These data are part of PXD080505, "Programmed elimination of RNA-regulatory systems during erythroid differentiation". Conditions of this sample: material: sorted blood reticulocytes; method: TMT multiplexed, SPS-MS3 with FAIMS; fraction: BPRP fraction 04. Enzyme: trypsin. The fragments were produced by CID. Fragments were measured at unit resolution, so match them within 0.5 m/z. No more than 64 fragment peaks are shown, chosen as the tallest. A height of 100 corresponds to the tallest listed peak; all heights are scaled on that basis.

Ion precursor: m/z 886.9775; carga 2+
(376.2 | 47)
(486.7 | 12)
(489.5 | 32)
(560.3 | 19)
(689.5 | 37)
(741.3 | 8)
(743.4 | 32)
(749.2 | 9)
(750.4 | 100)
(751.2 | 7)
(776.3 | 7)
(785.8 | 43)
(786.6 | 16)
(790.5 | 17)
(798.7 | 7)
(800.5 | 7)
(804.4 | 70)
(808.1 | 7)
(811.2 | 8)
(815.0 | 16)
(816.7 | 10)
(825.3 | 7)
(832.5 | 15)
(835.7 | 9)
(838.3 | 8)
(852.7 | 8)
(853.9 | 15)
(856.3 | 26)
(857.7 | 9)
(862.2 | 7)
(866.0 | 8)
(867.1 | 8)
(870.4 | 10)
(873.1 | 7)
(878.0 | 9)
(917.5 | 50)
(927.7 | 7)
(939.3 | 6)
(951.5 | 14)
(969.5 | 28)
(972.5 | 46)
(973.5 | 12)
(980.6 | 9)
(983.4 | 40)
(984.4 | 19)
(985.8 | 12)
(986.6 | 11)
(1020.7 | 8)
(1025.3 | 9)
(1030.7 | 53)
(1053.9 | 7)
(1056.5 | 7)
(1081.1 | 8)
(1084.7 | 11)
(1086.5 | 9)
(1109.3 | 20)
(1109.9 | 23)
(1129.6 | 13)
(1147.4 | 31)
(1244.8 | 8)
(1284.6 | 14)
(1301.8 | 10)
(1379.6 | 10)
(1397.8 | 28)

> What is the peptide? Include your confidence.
{"SDAPTGDVLLDEALK[+229.1629]": "very strong"}

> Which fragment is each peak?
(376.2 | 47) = y1
(486.7 | 12) = n/a
(489.5 | 32) = y2
(560.3 | 19) = y3
(689.5 | 37) = y4
(741.3 | 8) = n/a
(743.4 | 32) = b8
(749.2 | 9) = n/a
(750.4 | 100) = y12++
(751.2 | 7) = n/a
(776.3 | 7) = n/a
(785.8 | 43) = y13++
(786.6 | 16) = n/a
(790.5 | 17) = n/a
(798.7 | 7) = n/a
(800.5 | 7) = n/a
(804.4 | 70) = y5
(808.1 | 7) = n/a
(811.2 | 8) = n/a
(815.0 | 16) = n/a
(816.7 | 10) = n/a
(825.3 | 7) = n/a
(832.5 | 15) = n/a
(835.7 | 9) = n/a
(838.3 | 8) = b9-H2O
(852.7 | 8) = n/a
(853.9 | 15) = n/a
(856.3 | 26) = b9
(857.7 | 9) = n/a
(862.2 | 7) = n/a
(866.0 | 8) = n/a
(867.1 | 8) = n/a
(870.4 | 10) = n/a
(873.1 | 7) = n/a
(878.0 | 9) = precursor-H2O++
(917.5 | 50) = y6
(927.7 | 7) = n/a
(939.3 | 6) = n/a
(951.5 | 14) = b10-H2O
(969.5 | 28) = b10
(972.5 | 46) = n/a
(973.5 | 12) = n/a
(980.6 | 9) = n/a
(983.4 | 40) = n/a
(984.4 | 19) = n/a
(985.8 | 12) = n/a
(986.6 | 11) = n/a
(1020.7 | 8) = n/a
(1025.3 | 9) = n/a
(1030.7 | 53) = y7
(1053.9 | 7) = n/a
(1056.5 | 7) = a11
(1081.1 | 8) = n/a
(1084.7 | 11) = n/a
(1086.5 | 9) = n/a
(1109.3 | 20) = n/a
(1109.9 | 23) = n/a
(1129.6 | 13) = y8
(1147.4 | 31) = n/a
(1244.8 | 8) = y9
(1284.6 | 14) = b13
(1301.8 | 10) = y10
(1379.6 | 10) = b14-H2O
(1397.8 | 28) = b14

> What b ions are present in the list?
b8, b9, b10, b13 and b14.

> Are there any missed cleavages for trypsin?
No missed cleavages.

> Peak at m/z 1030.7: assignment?
Ion: y7. m/z: 1030.7. Corresponds to the last 7 residues (LLDEALK), charge 1+.

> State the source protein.
Golgi phosphoprotein 3 (GOLPH3, Q9H4A6, Homo sapiens), residues 124 to 138 (not unique: other genes encoding it, 1).